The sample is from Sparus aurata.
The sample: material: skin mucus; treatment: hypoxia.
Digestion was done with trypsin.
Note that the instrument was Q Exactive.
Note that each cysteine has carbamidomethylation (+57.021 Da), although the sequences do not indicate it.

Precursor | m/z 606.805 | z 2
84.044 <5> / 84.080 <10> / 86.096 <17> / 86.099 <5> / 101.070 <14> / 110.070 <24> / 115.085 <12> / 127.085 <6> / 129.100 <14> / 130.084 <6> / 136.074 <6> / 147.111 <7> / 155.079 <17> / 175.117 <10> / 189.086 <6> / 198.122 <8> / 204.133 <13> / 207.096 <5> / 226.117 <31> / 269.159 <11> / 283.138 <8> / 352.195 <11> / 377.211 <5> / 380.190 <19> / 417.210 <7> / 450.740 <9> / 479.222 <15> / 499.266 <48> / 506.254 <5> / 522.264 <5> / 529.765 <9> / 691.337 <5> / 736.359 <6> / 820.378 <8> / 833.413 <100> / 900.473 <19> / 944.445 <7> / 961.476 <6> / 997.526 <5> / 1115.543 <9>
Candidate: AAIHEAWTEGK
ID confidence: strong, 95%
Modifications: none
Bonds covered: 5 of 10
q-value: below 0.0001
Source protein: Actinin, alpha 1 (ACTN1, A0A671YBY3)
Taxon: Sparus aurata
Residues the ladder does not order: A1-I3, A6-E9
Identified fragments:
84.044 <5> = imm. E-H2O / 84.080 <10> = imm. K-NH3 / 86.096 <17> = imm. L/I / 86.099 <5> = ? / 101.070 <14> = ? / 110.070 <24> = imm. H / 115.085 <12> = a2 / 127.085 <6> = ? / 129.100 <14> = y1-H2O / 130.084 <6> = y1-NH3 / 136.074 <6> = ? / 147.111 <7> = y1 / 155.079 <17> = ? / 175.117 <10> = ? / 189.086 <6> = ? / 198.122 <8> = ? / 204.133 <13> = y2 / 207.096 <5> = ? / 226.117 <31> = ? / 269.159 <11> = ? / 283.138 <8> = ? / 352.195 <11> = ? / 377.211 <5> = ? / 380.190 <19> = ? / 417.210 <7> = ? / 450.740 <9> = ? / 479.222 <15> = y8^2 / 499.266 <48> = ? / 506.254 <5> = ? / 522.264 <5> = b5 / 529.765 <9> = ? / 691.337 <5> = y6 / 736.359 <6> = ? / 820.378 <8> = y7 / 833.413 <100> = ? / 900.473 <19> = ? / 944.445 <7> = ? / 961.476 <6> = ? / 997.526 <5> = ? / 1115.543 <9> = ?
Likely interfering peptide: PGPQPMVETTR, 2+, precursor 606.81. Ions: 155.079 [b2] | 175.117 [y1] | 377.211 [y3] | 380.190 [b4] | 506.254 [y4] | 736.359 [y6] | 833.413 [y7] | 961.476 [y8] | 1115.543 [y10]